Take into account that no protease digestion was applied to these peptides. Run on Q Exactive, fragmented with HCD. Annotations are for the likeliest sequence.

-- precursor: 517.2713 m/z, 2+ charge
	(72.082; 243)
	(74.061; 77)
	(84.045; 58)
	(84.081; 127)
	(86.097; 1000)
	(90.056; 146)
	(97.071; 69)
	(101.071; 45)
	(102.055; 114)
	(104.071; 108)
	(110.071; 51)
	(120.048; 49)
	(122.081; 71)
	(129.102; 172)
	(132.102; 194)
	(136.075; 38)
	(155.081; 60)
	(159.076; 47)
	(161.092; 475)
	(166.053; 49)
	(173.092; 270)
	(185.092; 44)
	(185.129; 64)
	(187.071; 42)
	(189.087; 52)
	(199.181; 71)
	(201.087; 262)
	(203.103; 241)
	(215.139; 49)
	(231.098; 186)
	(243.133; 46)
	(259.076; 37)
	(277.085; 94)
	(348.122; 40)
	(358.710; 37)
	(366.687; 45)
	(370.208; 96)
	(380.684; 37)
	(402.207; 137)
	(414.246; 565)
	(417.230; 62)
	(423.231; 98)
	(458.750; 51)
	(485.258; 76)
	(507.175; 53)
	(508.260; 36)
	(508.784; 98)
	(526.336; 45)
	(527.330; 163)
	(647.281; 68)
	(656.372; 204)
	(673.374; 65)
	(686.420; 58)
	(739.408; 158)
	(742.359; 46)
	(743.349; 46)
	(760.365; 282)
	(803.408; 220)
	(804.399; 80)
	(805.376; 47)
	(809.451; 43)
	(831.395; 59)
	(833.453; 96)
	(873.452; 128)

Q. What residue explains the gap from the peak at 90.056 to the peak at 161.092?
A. The observed gap, 71.036, agrees with the residue mass of alanine (A), 71.037.

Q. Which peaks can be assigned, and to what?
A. Imm-E-H2O 84.05, Imm-K-NH3 84.08, Imm-L/I 86.10, y1 90.06, Imm-E 102.06, y2 161.09, a2 173.09, b2 201.09, b3 348.12, b7²⁺ 380.68, y8²⁺ 417.23, precursor-H2O²⁺ 508.26, b6 647.28, y7 686.42, b7-H2O 742.36, b7 760.37, b8-CH4SO 809.45, y8 833.45, b8 873.45

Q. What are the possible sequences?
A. AEM[Oxidation]NGKLIAA (confident, 99%)

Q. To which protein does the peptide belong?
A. Influenza virus NS1A-binding protein (IVNS1ABP, Q9Y6Y0), residues 364 to 373.

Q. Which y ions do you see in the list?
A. y1, y2, y7 and y8.